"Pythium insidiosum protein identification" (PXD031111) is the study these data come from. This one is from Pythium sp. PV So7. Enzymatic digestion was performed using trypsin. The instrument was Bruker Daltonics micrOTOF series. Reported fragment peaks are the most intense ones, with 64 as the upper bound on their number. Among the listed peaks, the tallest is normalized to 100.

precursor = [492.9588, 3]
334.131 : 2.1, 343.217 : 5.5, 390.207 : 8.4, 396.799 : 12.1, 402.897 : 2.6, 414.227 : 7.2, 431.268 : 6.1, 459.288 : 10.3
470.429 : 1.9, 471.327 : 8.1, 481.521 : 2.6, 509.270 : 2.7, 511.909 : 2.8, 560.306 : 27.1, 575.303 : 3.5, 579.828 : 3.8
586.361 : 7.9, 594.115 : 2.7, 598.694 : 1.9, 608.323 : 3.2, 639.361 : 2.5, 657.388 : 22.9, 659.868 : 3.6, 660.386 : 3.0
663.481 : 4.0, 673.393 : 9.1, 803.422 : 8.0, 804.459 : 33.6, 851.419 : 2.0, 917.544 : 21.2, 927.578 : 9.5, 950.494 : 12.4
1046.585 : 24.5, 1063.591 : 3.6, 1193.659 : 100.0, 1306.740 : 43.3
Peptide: (cam)-IIFELFADKVPK
Assignment confidence: strong
Elemental formula: C72H113N15O18 | Calculated monoisotopic mass: 1475.8388 Da | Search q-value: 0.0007 | Protein: Peptidyl-prolyl cis-trans isomerase (P43SY_004332, A0AAD5LTR3) | Order not fixed by the main ion series: K9-K12
Peak identities: 1193.659: y10 | 1306.740: y11 | 804.459: y7 | 560.306: b4 | 1046.585: y9 | 657.388: y6 | 917.544: y8 | 673.393: b5 | 471.327: y4 | 586.361: y5 | 431.268: b3